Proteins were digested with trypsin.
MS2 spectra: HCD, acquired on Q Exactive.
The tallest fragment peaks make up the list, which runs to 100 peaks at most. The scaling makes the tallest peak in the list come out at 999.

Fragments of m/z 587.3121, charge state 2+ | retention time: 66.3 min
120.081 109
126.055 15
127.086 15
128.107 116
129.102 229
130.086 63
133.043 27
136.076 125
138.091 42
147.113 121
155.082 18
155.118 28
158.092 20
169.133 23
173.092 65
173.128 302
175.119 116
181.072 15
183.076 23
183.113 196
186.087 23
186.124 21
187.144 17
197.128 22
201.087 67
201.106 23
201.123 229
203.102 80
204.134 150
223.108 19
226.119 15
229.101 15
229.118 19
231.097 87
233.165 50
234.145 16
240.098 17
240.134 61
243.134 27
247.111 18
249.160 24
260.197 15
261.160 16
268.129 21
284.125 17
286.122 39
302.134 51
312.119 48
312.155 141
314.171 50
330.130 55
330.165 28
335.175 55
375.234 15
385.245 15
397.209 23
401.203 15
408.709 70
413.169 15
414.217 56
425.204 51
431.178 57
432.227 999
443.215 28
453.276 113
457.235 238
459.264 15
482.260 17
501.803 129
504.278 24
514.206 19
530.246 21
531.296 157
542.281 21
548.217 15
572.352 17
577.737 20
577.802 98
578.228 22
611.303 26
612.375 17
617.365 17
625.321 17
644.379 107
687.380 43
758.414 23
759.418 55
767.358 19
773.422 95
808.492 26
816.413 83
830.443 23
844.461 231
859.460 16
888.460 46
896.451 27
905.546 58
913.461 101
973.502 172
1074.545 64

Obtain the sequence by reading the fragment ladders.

The neutral mass calculated from the precursor m/z 587.3121 and charge 2+ is 1172.610 Da.

y series, reading in from the C-terminus, initial value water plus a proton (19.018):
y1 147.113: +128.095 = K
y2 204.134: +57.021 = G
y3 335.175: +131.041 = M
y4 432.227: +97.052 = P
y5 531.296: +99.069 = V
y6 644.379: +113.083 = L/I
y7 773.422: +129.043 = E
y8 844.461: +71.039 = A
y9 973.502: +129.041 = E
y10 1074.545: +101.043 = T
Gap from the last y ion to MH+: 99.07 = V

b series, read from the N-terminus, beginning at a proton (1.007):
b2 201.123: +200.116 = possibly L/I + S, or T + V (order not shown)
b3 330.165: +129.042 = E
b4 401.203: +71.038 = A
b5 530.246: +129.043 = E

VTEAEIVPMGK matches; calculated mass 1172.611 Da. The masses do not tell L from I, so that choice is not read from the ladders.

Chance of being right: 0.99
Fragment matches: 129.10 -> y(1)-H2O, 130.09 -> y(1)-NH3, 147.11 -> y(1), 169.13 -> int(VP-CO), 173.09 -> int(EA-CO), 173.13 -> a(2), 183.08 -> int(EA-H2O), 183.11 -> b(2)-H2O, 186.12 -> y(2)-H2O, 197.13 -> int(VP), 201.09 -> int(EA), 201.11 -> int(PM-CO), 201.12 -> b(2), 203.10 -> int(TE-CO), 204.13 -> y(2), 229.10 -> int(PM), 231.10 -> int(TE), 243.13 -> int(EI), 284.13 -> int(TEA-H2O), 286.12 -> int(PMG), 302.13 -> int(TEA), 312.12 -> int(EAE-H2O), 312.16 -> b(3)-H2O, 314.17 -> int(AEI), 330.13 -> int(EAE), 330.17 -> b(3), 335.18 -> y(3), 401.20 -> b(4), 414.22 -> y(8)-NH3 2+, 431.18 -> int(TEAE), 432.23 -> y(4), 443.22 -> int(EAEI), 530.25 -> b(5), 531.30 -> y(5), 625.32 -> b(6)-H2O, 644.38 -> y(6), 773.42 -> y(7), 844.46 -> y(8), 973.50 -> y(9), 1074.55 -> y(10)